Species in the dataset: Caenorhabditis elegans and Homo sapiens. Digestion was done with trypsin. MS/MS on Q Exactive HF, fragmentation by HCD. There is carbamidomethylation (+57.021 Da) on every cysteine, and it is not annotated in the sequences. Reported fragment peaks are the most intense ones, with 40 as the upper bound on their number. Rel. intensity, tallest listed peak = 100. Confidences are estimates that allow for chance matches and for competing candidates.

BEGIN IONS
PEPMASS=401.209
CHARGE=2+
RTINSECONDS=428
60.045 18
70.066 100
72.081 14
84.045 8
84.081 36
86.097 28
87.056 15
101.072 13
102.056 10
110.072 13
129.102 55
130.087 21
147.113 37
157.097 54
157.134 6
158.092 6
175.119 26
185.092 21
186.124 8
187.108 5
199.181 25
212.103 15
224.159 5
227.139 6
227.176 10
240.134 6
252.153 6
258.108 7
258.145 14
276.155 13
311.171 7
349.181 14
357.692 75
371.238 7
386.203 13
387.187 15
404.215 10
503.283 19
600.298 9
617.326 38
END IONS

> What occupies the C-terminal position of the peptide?
K (lysine).

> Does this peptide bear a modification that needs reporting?
Modifications to report: none.

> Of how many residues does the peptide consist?
A total of 7 residues.

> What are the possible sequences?
SPNVQEK (confidence 0.99)

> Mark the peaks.
m/z 147.113: y1
m/z 276.155: y2
m/z 404.215: y3
m/z 503.283: y4
m/z 617.326: y5
m/z 357.692: y6++
m/z 185.092: b2
m/z 129.102: y1-H2O
m/z 130.087: y1-NH3
m/z 258.145: y2-H2O
m/z 386.203: y3-H2O
m/z 387.187: y3-NH3
m/z 600.298: y5-NH3
m/z 349.181: y6-NH3++
m/z 60.045: a1
m/z 157.097: a2
m/z 212.103: internal PN
m/z 258.108: internal QE
m/z 311.171: internal PNV
m/z 70.066: P immonium
m/z 72.081: V immonium
m/z 84.045: E-H2O immonium
m/z 84.081: K-NH3 immonium
m/z 87.056: N immonium
m/z 101.072: Q immonium
m/z 102.056: E immonium

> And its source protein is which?
Uncharacterized protein R05D3.9 (R05D3.9/R05D3.10, P34542, Caenorhabditis elegans), residues 84 to 90.

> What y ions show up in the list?
y1, y2, y3, y4, y5 and y6.

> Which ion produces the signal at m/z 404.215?
The annotation at m/z 404.215 is y3, which stands for the last 3 residues (QEK), charge 1+.